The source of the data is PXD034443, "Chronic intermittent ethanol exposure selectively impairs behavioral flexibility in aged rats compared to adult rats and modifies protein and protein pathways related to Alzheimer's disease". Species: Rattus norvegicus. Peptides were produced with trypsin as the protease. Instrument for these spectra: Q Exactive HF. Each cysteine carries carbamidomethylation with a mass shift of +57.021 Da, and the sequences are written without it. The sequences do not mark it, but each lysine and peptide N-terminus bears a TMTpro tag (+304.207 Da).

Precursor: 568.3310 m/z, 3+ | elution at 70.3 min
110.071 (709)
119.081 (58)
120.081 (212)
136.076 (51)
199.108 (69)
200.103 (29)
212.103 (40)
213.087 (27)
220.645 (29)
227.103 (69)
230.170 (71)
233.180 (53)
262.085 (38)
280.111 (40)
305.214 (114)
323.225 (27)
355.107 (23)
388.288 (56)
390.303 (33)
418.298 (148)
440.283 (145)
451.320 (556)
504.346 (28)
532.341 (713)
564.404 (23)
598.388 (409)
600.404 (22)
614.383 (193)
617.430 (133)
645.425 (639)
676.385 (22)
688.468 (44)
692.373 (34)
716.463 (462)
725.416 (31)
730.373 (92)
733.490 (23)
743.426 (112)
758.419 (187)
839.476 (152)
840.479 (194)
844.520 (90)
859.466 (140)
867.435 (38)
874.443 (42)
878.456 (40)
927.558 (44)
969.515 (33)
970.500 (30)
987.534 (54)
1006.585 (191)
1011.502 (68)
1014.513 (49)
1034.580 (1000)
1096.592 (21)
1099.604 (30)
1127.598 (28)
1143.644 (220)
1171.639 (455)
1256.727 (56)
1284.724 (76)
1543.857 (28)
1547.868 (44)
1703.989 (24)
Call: LNLAQTCFK [0.99]
Modifications: only the fixed ones
Calculated monoisotopic mass: 1701.9733 Da
Precursor mass error: -1.3 ppm
Protein match: NEDD8 ultimate buster 1 (Nub1, A6K529)
Organism: Rattus norvegicus
Measured neutral mass: 1701.971 Da
Residues the ladder does not order: none
Fragment matches: 120.081 [imm F], 200.103 [internal AQ], 262.085 [internal TC], 305.214 [cleaved tag], 390.303 [a1], 418.298 [b1], 451.320 [y1], 504.346 [a2], 532.341 [b2], 598.388 [y2], 617.430 [a3], 645.425 [b3], 688.468 [a4], 716.463 [b4], 758.419 [y3], 844.520 [b5], 859.466 [y4], 927.558 [b6-18], 969.515 [y5-18], 970.500 [y5-17], 987.534 [y5], 1171.639 [y7]